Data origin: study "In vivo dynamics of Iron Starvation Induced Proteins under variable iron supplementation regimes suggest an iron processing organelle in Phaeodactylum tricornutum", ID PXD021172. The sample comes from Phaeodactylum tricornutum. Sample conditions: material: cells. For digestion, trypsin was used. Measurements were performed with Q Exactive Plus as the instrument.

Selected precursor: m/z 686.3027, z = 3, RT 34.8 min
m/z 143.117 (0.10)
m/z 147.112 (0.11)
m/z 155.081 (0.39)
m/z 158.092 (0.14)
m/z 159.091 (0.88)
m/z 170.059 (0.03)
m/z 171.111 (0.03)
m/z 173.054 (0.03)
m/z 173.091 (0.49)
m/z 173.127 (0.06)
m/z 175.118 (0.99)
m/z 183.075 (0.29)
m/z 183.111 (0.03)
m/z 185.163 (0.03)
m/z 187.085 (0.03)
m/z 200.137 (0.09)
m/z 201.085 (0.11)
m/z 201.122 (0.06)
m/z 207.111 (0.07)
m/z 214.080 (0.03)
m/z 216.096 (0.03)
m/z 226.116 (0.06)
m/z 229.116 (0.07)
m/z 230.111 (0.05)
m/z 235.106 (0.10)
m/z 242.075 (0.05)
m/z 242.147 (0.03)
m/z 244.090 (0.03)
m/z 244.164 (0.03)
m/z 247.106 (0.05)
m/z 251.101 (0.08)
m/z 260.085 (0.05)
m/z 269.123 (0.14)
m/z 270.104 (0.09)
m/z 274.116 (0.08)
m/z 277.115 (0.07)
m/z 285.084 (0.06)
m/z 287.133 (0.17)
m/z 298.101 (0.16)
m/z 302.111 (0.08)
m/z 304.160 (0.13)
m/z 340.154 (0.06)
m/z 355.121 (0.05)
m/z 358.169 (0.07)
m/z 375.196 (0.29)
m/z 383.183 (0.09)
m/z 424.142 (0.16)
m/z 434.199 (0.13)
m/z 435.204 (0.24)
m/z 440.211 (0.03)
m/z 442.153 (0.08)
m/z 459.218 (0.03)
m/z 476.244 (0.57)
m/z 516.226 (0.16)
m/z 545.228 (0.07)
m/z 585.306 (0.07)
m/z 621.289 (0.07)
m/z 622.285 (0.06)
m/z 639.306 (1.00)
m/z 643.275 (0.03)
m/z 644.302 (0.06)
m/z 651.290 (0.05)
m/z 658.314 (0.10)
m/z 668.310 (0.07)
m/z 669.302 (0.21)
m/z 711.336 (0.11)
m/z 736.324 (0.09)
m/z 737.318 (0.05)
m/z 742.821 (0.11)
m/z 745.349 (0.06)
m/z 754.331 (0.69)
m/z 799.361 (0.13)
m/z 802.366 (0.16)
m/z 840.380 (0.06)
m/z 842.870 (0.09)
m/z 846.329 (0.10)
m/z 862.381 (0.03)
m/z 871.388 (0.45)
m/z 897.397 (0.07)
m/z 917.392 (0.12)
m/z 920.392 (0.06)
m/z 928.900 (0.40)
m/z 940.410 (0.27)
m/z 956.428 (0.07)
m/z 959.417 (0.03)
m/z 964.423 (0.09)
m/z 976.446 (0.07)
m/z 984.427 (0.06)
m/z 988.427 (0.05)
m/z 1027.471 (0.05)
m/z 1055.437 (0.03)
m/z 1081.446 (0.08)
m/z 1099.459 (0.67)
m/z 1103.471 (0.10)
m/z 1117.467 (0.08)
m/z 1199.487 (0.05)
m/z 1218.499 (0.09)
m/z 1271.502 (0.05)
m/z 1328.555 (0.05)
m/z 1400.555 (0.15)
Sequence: EADGSIREGSDWDYTAER - almost certain
Elemental formula: C85H125N25O35 | Precursor error: +4.5 ppm | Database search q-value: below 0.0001 | From protein: Uncharacterized protein (PTTT1_LOCUS23525, A0A8J9X434) | Protein positions: 174-191 | Species: Phaeodactylum tricornutum | Measured neutral mass: 2055.886 Da | Residues the ladder does not order: R7-E8, G9-S10
Fragment matches: 639.306 -> y5, 175.118 -> y1, 159.091 -> imm(W), 754.331 -> y6, 1099.459 -> b11-H2O, 476.244 -> y4, 173.091 -> a2, 871.388 -> y15 2+, 928.900 -> y16 2+, 375.196 -> y3, 183.075 -> b2-H2O, 940.410 -> y7, 287.133 -> y2-NH3, 298.101 -> b3-H2O, 1400.555 -> b13-H2O, 158.092 -> y1-NH3, 304.160 -> y2, 799.361 -> y13 2+, 711.336 -> b7-H2O, 201.085 -> b2, 742.821 -> y12 2+, 964.423 -> y17 2+, 842.870 -> y14 2+, 736.324 -> y6-H2O, 1117.467 -> b11, 302.111 -> DW internal, 442.153 -> b5-H2O, 274.116 -> DW-CO internal, 358.169 -> y3-NH3, 897.397 -> b9-H2O, 621.289 -> y5-H2O, 920.392 -> y16-NH3 2+, 840.380 -> b8-H2O, 984.427 -> b10-H2O, 173.127 -> SI-CO internal, 622.285 -> y5-NH3, 201.122 -> SI internal, 230.111 -> y4-NH3 2+, 242.075 -> DGS-H2O internal, 1199.487 -> y10, 355.121 -> b4-H2O, 260.085 -> DGS internal, 1055.437 -> y8, 244.090 -> ADG internal, 173.054 -> DG internal, 643.275 -> b12-H2O 2+, 459.218 -> y4-NH3, 862.381 -> y15-H2O 2+, 183.111 -> SI-H2O internal